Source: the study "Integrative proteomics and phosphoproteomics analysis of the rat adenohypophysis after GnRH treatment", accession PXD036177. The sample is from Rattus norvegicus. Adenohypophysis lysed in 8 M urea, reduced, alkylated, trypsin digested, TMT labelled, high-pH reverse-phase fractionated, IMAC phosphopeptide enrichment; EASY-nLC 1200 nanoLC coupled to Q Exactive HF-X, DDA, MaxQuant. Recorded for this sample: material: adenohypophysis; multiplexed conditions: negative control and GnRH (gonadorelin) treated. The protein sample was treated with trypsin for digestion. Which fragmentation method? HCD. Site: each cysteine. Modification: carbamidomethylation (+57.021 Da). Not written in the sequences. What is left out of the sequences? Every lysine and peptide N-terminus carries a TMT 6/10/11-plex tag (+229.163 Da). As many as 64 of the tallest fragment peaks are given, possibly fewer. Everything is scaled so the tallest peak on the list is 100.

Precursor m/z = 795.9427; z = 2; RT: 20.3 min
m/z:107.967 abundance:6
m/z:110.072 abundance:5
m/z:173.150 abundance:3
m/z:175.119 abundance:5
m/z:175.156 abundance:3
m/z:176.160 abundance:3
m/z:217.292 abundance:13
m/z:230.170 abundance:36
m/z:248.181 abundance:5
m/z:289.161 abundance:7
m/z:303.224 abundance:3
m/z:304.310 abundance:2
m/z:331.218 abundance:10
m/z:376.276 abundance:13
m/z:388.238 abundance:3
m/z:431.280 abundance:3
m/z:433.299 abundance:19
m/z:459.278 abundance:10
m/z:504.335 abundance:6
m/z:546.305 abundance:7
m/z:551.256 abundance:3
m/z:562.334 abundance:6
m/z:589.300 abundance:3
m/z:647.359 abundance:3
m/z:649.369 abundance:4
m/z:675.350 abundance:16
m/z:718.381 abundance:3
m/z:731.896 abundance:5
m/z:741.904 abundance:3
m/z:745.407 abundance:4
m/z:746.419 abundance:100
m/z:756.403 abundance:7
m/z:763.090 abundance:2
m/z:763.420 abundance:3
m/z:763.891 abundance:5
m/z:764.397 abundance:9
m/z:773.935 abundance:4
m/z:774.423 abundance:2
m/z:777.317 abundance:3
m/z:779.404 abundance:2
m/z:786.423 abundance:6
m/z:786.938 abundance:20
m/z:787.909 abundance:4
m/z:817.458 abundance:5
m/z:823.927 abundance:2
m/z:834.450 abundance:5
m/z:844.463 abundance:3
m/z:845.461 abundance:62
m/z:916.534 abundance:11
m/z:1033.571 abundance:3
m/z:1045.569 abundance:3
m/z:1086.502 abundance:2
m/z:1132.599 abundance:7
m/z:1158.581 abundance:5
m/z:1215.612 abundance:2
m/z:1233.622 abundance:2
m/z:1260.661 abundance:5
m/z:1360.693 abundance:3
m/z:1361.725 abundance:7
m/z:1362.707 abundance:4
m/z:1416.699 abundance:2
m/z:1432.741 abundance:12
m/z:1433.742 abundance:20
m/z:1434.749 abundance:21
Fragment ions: 746.419 -> y5, 845.461 -> b7, 230.170 -> intact tag, 786.938 -> precursor-H2O++, 433.299 -> y2, 675.350 -> b5, 376.276 -> y1, 916.534 -> y7, 331.218 -> b1, 459.278 -> b3, 546.305 -> b4, 1132.599 -> y9, 562.334 -> y3, 817.458 -> a7, 1158.581 -> b10, 1260.661 -> y11, 649.369 -> y4, 388.238 -> b2, 303.224 -> a1, 647.359 -> a5, 1045.569 -> y8, 431.280 -> a3, 1215.612 -> b11
ID: TGASEAVPSEGK
Confidence: 80%
Next best: TGASEVAPSEGK (confidence 20%)
The peaks leave doubt about the order of one residue pair.
Neutral mass: 1589.871 Da